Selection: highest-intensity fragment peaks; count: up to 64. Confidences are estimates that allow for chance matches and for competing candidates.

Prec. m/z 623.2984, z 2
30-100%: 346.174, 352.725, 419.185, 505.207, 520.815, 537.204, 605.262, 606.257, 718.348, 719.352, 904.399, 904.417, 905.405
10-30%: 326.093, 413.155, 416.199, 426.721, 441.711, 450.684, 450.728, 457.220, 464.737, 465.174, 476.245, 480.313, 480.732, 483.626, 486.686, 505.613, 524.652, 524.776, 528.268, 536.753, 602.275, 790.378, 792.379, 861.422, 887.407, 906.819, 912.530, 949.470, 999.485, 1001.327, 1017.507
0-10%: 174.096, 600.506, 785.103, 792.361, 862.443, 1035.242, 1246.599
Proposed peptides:
1. (+42.01)-SVLDALWEDR: firm, 98%
Theoretical neutral mass: 1244.6037 Da | Precursor mass error: -17.2 ppm | Explained intensity: 22% | Bond coverage: 5 of 9 | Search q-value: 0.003 | Measured neutral mass: 1244.582 Da | Order taken from the database: S1-V2, D4-A5, E8-R10
Matched peaks: 419.185 -> y3, 528.268 -> b5, 605.262 -> y4, 718.348 -> y5, 887.407 -> y7-NH3, 904.417 -> y7, 999.485 -> y8-H2O, 1017.507 -> y8

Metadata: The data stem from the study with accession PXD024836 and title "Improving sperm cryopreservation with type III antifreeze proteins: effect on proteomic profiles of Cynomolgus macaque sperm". Conditions of this sample: organism: Macaca fascicularis; material: sperm. The digest was prepared with trypsin. Acquisition instrument: timsTOF Pro.